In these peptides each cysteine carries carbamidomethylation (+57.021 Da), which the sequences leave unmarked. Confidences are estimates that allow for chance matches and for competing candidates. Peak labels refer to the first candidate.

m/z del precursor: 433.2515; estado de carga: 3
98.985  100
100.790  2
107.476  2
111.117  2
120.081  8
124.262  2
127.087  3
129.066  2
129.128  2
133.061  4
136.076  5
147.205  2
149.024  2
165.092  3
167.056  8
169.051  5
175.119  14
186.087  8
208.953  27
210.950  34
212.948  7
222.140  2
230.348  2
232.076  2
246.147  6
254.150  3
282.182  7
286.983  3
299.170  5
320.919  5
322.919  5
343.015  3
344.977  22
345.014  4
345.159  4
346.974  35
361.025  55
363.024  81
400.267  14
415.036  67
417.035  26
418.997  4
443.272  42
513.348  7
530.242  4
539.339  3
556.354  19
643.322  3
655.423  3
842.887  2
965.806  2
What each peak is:
ion	m/z
y3	443.272
y4	556.354
y1	175.119
b2	186.087
b3	299.170
b5	530.242
b6	643.322
y5	655.423
y3^2	222.140
Match: GQLACLVIPK(+43.01)R
Match probability: 40%
Observed mass: 1296.733 Da

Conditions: The sample comes from Pseudomonas aeruginosa BWHPSA046. Conditions of this sample: strain: PAO1; material: total cell lysate; extract: streptavidin enrichment of desthiobiotin-clicked proteins. Peptides were generated by digestion with trypsin. Run on Q Exactive Plus. Fragment m/z values are singly charged equivalents where a charge could be assigned, and as recorded otherwise.